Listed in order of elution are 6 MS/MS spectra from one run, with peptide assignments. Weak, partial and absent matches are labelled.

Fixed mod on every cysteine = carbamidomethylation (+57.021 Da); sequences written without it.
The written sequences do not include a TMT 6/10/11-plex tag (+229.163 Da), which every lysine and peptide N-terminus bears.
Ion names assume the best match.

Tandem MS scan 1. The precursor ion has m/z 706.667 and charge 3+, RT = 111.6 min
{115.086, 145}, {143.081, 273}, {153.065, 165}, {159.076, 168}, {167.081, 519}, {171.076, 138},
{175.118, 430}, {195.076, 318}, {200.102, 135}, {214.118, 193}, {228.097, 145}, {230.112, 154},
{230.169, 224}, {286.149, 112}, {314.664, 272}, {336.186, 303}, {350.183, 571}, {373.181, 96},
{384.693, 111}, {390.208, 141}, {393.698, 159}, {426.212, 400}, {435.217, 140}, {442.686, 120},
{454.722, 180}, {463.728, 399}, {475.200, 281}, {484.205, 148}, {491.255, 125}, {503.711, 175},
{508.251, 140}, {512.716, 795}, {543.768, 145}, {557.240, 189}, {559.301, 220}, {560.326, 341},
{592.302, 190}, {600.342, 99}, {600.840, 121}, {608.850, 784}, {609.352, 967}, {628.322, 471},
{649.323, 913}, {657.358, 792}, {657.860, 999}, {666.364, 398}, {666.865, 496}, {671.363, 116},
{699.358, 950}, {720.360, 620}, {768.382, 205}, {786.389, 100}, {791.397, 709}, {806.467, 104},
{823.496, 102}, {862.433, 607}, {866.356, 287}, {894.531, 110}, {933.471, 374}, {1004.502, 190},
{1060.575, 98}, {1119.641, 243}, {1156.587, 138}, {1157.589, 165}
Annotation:
mz,ion
699.358,b6-98
649.323,y6
791.397,y8
720.360,y7
862.433,y9
628.322,b5-98
175.118,y1
933.471,y10
866.356,b7-18
230.169,intact tag
559.301,b4
214.118,int. AAA
1004.502,y11
592.302,y5
230.112,int. TGA
390.208,y3
200.102,int. GAA
491.255,y4
286.149,y2-17
786.389,b7-98
373.181,y3-17
Match: ASGNS(+79.97)ASTGAAAAAAGTTSQR as its M+1 isotope
Confidence in the match: 0.98
Modified residues: phosphorylation on S5 | Monoisotopic mass: 2115.9749 Da | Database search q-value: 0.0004 | Protein: Guanylate cyclase domain-containing protein (CHLRE_14g624450v5, A0A2K3CYA8)

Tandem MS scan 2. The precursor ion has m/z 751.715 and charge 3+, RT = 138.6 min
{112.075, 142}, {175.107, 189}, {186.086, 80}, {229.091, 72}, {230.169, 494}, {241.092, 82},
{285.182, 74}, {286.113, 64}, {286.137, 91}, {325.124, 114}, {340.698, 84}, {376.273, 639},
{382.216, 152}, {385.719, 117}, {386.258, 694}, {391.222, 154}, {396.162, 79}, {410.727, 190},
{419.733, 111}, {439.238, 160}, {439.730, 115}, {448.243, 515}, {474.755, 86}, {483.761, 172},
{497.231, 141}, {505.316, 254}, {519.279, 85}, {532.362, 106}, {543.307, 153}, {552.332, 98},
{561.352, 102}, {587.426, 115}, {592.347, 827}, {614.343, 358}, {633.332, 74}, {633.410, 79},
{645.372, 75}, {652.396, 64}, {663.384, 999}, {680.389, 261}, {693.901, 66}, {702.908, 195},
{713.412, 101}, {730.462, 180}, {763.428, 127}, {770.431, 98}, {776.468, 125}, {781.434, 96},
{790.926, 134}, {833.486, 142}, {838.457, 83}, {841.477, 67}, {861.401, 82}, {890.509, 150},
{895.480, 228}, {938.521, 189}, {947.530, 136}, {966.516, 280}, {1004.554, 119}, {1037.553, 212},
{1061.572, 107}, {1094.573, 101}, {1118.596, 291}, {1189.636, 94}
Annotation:
mz,ion
376.273,y1
230.169,intact tag
614.343,b6
730.462,y5
543.307,b5
532.362,y3
713.412,b7
770.431,b8
633.410,y4
Match: GGGAAAVGAGAGGN(+0.98)GS(+79.97)TPTGVK
Confidence in the match: 0.90
Modified residues: deamidation on N14 and phosphorylation on S16 | Monoisotopic mass: 2252.1204 Da | Protein: EF-hand domain-containing protein (CHLRE_16g652400v5, A0A2K3CSY2)

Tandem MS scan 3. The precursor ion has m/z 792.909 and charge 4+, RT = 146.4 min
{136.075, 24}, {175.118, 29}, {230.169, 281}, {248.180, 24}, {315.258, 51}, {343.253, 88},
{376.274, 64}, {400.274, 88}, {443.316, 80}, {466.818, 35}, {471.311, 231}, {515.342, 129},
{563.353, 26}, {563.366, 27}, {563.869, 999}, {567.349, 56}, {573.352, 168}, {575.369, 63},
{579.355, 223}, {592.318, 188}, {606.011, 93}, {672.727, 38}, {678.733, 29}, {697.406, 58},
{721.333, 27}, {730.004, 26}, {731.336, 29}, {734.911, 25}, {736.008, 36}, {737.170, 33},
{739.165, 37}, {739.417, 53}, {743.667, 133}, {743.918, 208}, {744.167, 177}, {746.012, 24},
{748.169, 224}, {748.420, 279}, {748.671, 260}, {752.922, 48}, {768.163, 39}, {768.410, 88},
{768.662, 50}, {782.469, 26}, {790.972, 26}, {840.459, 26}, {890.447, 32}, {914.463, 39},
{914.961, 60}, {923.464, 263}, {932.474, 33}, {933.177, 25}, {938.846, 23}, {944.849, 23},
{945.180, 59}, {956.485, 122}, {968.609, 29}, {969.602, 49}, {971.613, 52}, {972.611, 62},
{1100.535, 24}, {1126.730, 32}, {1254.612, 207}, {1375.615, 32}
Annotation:
mz,ion
563.869,y7^2
230.169,intact tag
471.311,b3
1254.612,b12-98
515.342,y6^2
956.485,b8
606.011,y13^3
343.253,b1
400.274,b2
768.410,precursor-98^4 isotope
443.316,a3
376.274,y1
575.369,y4
697.406,b5
315.258,a1
768.662,precursor-98^4 2nd isotope
768.163,precursor-98^4
466.818,y5^2
1126.730,y7
1100.535,b10
Match: LGAPEGSDGSAT(+79.97)PPRAST(+79.97)PPKGAAK as its M+1 isotope
Confidence in the match: 0.75
Other candidates: LGAPEGSDGSAT(+79.97)PPRAS(+79.97)TPPKGAAK as its M+1 isotope (0.15); LGAPEGSDGSATPPRAS(+79.97)T(+79.97)PPKGAAK as its M+1 isotope (0.05)
The site of the modification is ambiguous.
Protein: Uncharacterized protein (CHLRE_01g025400v5, A0A2K3E6E5)

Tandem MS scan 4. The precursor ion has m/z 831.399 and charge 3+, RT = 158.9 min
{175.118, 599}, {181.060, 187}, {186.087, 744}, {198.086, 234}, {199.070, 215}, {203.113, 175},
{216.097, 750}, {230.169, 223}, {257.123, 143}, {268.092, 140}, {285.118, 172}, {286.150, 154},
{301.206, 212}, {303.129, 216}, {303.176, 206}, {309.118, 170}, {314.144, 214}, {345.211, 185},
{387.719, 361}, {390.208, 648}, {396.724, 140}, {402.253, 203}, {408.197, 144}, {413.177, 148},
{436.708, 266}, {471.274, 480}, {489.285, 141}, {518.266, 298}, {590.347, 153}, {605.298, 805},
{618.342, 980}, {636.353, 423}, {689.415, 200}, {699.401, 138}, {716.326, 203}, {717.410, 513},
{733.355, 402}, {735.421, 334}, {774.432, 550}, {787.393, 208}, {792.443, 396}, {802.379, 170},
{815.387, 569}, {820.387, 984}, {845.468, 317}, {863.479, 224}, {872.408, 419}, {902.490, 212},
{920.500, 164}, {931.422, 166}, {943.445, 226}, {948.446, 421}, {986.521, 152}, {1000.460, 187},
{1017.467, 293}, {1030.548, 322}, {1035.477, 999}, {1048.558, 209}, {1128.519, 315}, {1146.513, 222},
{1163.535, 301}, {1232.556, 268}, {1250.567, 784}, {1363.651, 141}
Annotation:
mz,ion
1035.477,y9
820.387,y7
618.342,b4-98
605.298,y5
1250.567,y11
216.097,int. SQ
186.087,int. GQ
390.208,y3
175.118,y1
815.387,b5
774.432,b6-98
717.410,b5-98
471.274,b3-98
948.446,y8
872.408,b6
733.355,y6
1030.548,b9-98
845.468,b7-98
1128.519,b9
1163.535,y10
518.266,y4
1017.467,y9-18
1232.556,y11-18
198.086,int. SQ-18
943.445,b7
230.169,intact tag
1146.513,y10-17
303.129,int. SQS
314.144,int. GAGQ
301.206,b1
902.490,b8-98
787.393,a5
303.176,y2
402.253,b2
716.326,b4
1000.460,b8
285.118,int. SQS-18
802.379,y7-18
931.422,y8-17
286.150,y2-17
257.123,int. AGQ
1363.651,y12
Match: ATS(+79.97)FVGAGQLSQSQSQSQSQR as its M+1 isotope
Confidence in the match: 0.95
Modified residues: phosphorylation on S3 | Monoisotopic mass: 2490.1703 Da | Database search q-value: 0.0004 | Protein: Uncharacterized protein (CHLRE_06g308650v5, A0A2K3DRI4)

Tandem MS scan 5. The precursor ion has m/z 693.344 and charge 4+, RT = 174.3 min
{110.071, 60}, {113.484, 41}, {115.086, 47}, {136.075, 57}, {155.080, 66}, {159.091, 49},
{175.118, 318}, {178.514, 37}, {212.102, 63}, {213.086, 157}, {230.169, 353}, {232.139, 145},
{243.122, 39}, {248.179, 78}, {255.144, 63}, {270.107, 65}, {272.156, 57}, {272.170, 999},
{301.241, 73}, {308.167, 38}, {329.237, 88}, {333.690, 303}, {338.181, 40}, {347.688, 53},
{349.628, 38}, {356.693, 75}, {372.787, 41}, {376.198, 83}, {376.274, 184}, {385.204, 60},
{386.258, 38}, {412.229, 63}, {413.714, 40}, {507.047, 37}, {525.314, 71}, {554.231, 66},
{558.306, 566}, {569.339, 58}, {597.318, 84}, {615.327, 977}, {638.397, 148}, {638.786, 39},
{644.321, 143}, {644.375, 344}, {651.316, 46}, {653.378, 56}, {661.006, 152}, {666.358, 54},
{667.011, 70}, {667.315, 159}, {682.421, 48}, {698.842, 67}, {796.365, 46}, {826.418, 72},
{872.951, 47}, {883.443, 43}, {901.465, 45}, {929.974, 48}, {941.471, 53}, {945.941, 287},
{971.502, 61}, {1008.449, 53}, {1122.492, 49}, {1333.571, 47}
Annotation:
mz,ion
272.170,y2
615.327,b5
558.306,b4
230.169,intact tag
175.118,y1
945.941,b21^2
667.315,y5
213.086,int. PD
329.237,b1
597.318,b5-18
301.241,a1
826.418,b8
698.842,b15^2
554.231,y4
155.080,int. GP
270.107,int. DGP
212.102,int. GPG
255.144,y2-17
569.339,y5-98
682.421,y6-98
883.443,b9
386.258,b2
Match: VGGDGPGGGGGGADRGPAGPDVLLTT(+79.97)PR as its M+1 isotope
Confidence in the match: 0.85
Other candidates: VGGDGPGGGGGGADRGPAGPDVLLT(+79.97)TPR as its M+1 isotope (0.05)
The site of the modification is ambiguous.
Modified residues: phosphorylation on T26 | Monoisotopic mass: 2768.3446 Da | Protein: Cilia- and flagella-associated protein 43 (CHLRE_08g374700v5, A0A2K3DHL8)

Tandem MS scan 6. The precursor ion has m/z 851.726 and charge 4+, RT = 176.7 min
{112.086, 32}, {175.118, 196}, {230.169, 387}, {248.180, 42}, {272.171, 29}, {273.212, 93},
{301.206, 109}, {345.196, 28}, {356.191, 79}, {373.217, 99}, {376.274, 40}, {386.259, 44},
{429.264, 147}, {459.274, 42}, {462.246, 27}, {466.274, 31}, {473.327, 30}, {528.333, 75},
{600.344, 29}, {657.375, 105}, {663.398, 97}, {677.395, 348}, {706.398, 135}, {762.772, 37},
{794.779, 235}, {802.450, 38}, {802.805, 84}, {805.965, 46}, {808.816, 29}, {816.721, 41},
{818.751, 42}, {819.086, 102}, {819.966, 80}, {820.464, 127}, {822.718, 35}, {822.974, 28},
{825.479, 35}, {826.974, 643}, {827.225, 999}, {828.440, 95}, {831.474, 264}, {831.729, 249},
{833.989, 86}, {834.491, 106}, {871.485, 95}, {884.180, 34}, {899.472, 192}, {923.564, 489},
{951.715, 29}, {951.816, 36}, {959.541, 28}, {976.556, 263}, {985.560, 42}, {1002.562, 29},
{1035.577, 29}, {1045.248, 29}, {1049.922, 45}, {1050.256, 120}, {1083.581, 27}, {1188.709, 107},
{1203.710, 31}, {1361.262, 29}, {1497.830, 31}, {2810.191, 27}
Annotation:
mz,ion
827.225,precursor-98^4 isotope
826.974,precursor-98^4
923.564,y8
230.169,intact tag
677.395,b10^2
976.556,y19-98^2
175.118,y1
899.472,b8
429.264,b2
706.398,b18^3
820.464,b13^2 isotope
301.206,b1
1188.709,y11-98
834.491,y16-98^2 isotope
657.375,b4
373.217,y3
828.440,b7
871.485,a8
273.212,a1
833.989,y16-98^2
819.966,b13^2
356.191,y3-17
528.333,b3
112.086,imm R-17
1203.710,y21-98^2
600.344,y5
Match: AQVEGGGAPKPSTPPAGRPVS(+79.97)PLLQVPTR as its M+1 isotope
Confidence in the match: 0.90
Modified residues: phosphorylation on S21 | Monoisotopic mass: 3401.8590 Da | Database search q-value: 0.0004 | Protein: non-specific serine/threonine protein kinase (CHLRE_01g001800v5, A0A2K3E4Q7)

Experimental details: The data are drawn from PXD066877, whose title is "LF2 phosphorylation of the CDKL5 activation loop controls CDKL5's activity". The material is from Chlamydomonas reinhardtii. Digestion protease: trypsin. Precursor fragmentation: HCD.